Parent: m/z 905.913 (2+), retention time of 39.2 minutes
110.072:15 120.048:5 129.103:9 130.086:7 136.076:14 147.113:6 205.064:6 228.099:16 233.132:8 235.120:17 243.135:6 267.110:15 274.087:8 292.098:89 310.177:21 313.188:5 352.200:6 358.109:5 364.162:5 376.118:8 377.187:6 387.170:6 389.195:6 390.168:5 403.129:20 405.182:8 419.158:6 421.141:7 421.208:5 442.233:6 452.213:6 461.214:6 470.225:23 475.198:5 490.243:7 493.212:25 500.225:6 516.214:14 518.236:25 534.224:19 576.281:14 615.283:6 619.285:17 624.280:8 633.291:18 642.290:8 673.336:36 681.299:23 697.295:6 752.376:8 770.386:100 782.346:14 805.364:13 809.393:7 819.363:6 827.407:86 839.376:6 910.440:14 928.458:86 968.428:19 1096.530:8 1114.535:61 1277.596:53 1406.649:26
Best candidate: SGM(+15.99)IEYWTGPPHEYK - very high
Chemical formula: C83H115N19O25S
Monoisotopic mass: 1809.8032 Da
Protein match: Peptidylprolyl isomerase domain and WD repeat-containing protein 1 (PPWD1, Q96BP3)
Species: Homo sapiens
Measured neutral mass: 1809.811 Da
Residues the ladder does not order: S1-M3, H12-E13
Peak assignments:
110.072 15 H immonium
120.048 5 none
129.103 9 y1-H2O
130.086 7 y1-NH3
136.076 14 Y immonium
147.113 6 y1
205.064 6 internal GM(+15.99)
228.099 16 b3-CH4SO
233.132 8 none
235.120 17 internal PH
243.135 6 internal IE
267.110 15 internal HE
274.087 8 b3-H2O
292.098 89 b3
310.177 21 y2
313.188 5 none
352.200 6 none
358.109 5 none
364.162 5 internal PHE
376.118 8 none
377.187 6 a4
387.170 6 b4-H2O
389.195 6 internal GPPH
390.168 5 internal M(+15.99)IE
403.129 20 none
405.182 8 b4
419.158 6 none
421.141 7 none
421.208 5 y3-H2O
442.233 6 none
452.213 6 none
461.214 6 internal PPHE
470.225 23 b5-CH4SO
475.198 5 none
490.243 7 none
493.212 25 none
500.225 6 none
516.214 14 b5-H2O
518.236 25 none
534.224 19 b5
576.281 14 y4
615.283 6 none
619.285 17 none
624.280 8 internal PPHEY
633.291 18 b6-CH4SO
642.290 8 none
673.336 36 y5
681.299 23 none
697.295 6 b6
752.376 8 y6-H2O
770.386 100 y6
782.346 14 none
805.364 13 none
809.393 7 y7-H2O
819.363 6 none
827.407 86 y7
839.376 6 none
910.440 14 y8-H2O
928.458 86 y8
968.428 19 none
1096.530 8 y9-H2O
1114.535 61 y9
1277.596 53 y10
1406.649 26 y11

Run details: The sample analysed here came from Homo sapiens. The proteins underwent trypsin digestion. The method of fragmentation was HCD.